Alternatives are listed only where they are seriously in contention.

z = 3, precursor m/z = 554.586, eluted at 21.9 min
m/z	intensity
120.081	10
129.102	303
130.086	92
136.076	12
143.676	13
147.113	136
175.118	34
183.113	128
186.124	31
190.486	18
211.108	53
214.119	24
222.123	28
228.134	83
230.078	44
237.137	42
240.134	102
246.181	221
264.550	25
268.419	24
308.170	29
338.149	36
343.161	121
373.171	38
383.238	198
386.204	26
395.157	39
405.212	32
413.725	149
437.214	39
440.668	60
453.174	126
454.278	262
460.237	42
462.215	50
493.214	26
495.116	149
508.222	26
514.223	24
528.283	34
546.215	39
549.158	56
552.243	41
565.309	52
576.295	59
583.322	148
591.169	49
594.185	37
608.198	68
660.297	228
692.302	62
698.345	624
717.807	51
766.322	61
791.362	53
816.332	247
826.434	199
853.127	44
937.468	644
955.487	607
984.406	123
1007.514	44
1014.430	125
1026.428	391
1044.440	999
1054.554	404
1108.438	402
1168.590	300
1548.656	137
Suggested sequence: INDC(+47.98)NVEKDEAHVK (confidence 90%)
Theoretical neutral mass: 1660.7363 Da; From protein: Merozoite surface protein 1 (MSP1, Q8I0U8); Organism: Plasmodium falciparum; Precursor neutral mass: 1660.736 Da
Fragment matches:
- y1, 147.113
- y2, 246.181
- y3, 383.238
- y4, 454.278
- y5, 583.322
- y6, 698.345
- y7, 826.434
- y7^2, 413.725
- y8, 955.487
- y9, 1054.554
- y10, 1168.590
- y11^2, 660.297
- y12^2, 717.807
- y13, 1548.656
- b2, 228.134
- b3, 343.161
- b5, 608.198
- y1-H2O, 129.102
- y1-NH3, 130.086
- y5-H2O, 565.309
- y7-NH3^2, 405.212
- y8-H2O, 937.468
- y10-NH3^2, 576.295
- y13-NH3^2, 766.322
- b2-NH3, 211.108
- b5-NH3, 591.169
- int NV-CO, 186.124
- int NV, 214.119
- int ND, 230.078
- int AHV, 308.170
- int EKD, 373.171
- int EAHV, 437.214
- int DEAH, 453.174
- int NDC(+47.98)N, 495.116

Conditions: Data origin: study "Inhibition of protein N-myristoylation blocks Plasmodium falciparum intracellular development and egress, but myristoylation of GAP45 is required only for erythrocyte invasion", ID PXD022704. The sample comes from Plasmodium falciparum 3D7. Experimental condition: strain: 3D7; material: schizont-stage parasites (saponin-lysed infected erythrocytes); treatment: vehicle (DMSO); time: 11 hours labelling, 34 to 45 hours post-invasion; medium: RPMI 1640 with Albumax II; extract: YnMyr-labelled proteins, neutravidin enriched. Digestion: trypsin. Instrument = Q Exactive.